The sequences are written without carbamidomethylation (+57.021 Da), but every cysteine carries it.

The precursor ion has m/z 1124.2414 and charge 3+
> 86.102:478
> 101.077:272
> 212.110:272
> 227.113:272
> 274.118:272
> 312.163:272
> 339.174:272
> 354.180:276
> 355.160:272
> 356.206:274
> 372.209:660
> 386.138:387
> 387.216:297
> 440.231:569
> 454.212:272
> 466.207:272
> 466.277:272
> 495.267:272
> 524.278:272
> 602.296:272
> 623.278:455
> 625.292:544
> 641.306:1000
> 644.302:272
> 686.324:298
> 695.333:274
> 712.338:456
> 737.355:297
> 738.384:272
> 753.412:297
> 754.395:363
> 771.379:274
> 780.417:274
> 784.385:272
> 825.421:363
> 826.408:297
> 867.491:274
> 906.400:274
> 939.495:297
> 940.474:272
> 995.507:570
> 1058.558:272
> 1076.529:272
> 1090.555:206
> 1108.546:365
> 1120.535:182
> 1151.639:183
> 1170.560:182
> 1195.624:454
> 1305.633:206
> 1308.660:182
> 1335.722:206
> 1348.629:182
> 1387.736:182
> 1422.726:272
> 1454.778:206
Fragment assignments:
354.180 a3
602.296 b10-H2O++
625.292 y5
695.333 b6
737.355 y13-H2O++
940.474 b16++
1090.555 b9-H2O
1108.546 b9
1308.660 b11
Putative IDs:
1) AFYAELYHIISSNLEKIVNPKGEEKPSMY [60%]

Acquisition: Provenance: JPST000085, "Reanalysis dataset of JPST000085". In terms of species, the sample is from Homo sapiens. Experimental condition: strain: 585A1 induced pluripotent stem cell line; material: cells. Cleaved with trypsin. MS/MS acquired on TripleTOF 5600.